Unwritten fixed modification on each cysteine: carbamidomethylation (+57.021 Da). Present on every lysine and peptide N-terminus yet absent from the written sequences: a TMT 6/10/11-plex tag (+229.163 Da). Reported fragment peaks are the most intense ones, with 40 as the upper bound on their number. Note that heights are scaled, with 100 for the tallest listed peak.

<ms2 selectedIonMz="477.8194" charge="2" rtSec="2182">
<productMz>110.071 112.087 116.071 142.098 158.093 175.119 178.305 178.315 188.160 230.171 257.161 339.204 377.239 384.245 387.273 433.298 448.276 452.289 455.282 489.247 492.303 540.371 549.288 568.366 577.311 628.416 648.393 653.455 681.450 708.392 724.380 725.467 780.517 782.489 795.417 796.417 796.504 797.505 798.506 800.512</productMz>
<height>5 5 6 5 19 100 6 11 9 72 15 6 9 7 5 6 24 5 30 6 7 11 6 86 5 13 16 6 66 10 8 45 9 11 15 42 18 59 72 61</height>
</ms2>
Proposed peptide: PGAIIVR (99%)
Elemental formula: C41[13C]4H80N11[15N]O10 | Calculated monoisotopic mass: 953.6225 Da | Measured neutral mass: 953.624 Da
Ions assigned: 112.087 = immonium R-NH3; 158.093 = y1-NH3; 175.119 = y1; 230.171 = whole tag; 257.161 = y2-NH3; 384.245 = b2; 387.273 = y3; 455.282 = b3; 540.371 = a4; 568.366 = b4; 628.416 = y6; 653.455 = a5; 681.450 = b5; 780.517 = b6

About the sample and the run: The specimen is from Arabidopsis thaliana. Sample conditions: strain: Col-4; material: seedlings; genotype: wild type; medium: half-strength Murashige and Skoog, 1% sucrose, agar; fraction: 5. Proteins were digested with trypsin. Instrument = Orbitrap Fusion Lumos; fragmentation = HCD.